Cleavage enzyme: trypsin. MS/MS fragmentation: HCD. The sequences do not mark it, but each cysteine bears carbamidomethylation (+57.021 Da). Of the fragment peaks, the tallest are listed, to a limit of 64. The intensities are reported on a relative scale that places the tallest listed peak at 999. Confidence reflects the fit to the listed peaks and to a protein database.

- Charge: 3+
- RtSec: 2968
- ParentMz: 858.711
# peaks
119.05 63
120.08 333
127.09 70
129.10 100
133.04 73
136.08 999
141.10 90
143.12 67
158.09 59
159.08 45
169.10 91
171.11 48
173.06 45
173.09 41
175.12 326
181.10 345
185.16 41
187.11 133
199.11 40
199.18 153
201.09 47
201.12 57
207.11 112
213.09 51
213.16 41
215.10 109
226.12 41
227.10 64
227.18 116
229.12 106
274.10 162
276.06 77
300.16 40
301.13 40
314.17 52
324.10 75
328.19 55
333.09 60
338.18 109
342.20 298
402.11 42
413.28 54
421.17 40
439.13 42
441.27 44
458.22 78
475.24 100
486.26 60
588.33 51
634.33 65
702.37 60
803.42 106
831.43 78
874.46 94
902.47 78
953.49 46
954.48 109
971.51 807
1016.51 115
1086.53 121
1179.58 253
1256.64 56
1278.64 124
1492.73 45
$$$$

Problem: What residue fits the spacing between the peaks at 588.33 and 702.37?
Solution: The spacing comes out at 114.04. That corresponds to asparagine (N), residue mass 114.04.

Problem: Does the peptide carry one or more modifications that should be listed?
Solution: Modifications to report: none.

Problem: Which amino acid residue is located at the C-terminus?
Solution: Arginine, R.

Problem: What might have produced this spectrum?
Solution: YCDGSSFTGDVEAVDPATNLHYR
How sure: near certain, 99%

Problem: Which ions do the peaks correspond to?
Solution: [(175.12, "y1"), (338.18, "y2"), (475.24, "y3"), (588.33, "y4"), (702.37, "y5"), (803.42, "y6"), (874.46, "y7"), (971.51, "y8"), (486.26, "y8 2+"), (1086.53, "y9"), (1256.64, "y11"), (324.10, "b2"), (439.13, "b3"), (158.09, "y1-NH3"), (458.22, "y3-NH3"), (953.49, "y8-H2O"), (954.48, "y8-NH3"), (141.10, "int PA-CO"), (143.12, "int AV-CO"), (159.08, "int TG"), (169.10, "int PA"), (171.11, "int AV"), (173.06, "int DG"), (173.09, "int AT"), (187.11, "int DV-CO"), (201.09, "int EA"), (201.12, "int VE-CO"), (213.09, "int DP"), (215.10, "int DV"), (229.12, "int VE"), (274.10, "int TGD"), (276.06, "int CD"), (300.16, "int VEA"), (301.13, "int HY"), (333.09, "int CDG"), (421.17, "int FTGD"), (634.33, "int PATNLH"), (120.08, "imm. F"), (133.04, "imm. C(cam)"), (136.08, "imm. Y")]

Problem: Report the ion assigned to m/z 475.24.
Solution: m/z 475.24: y3, the last 3 residues (HYR), charge 1+.

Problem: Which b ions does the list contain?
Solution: b2 and b3.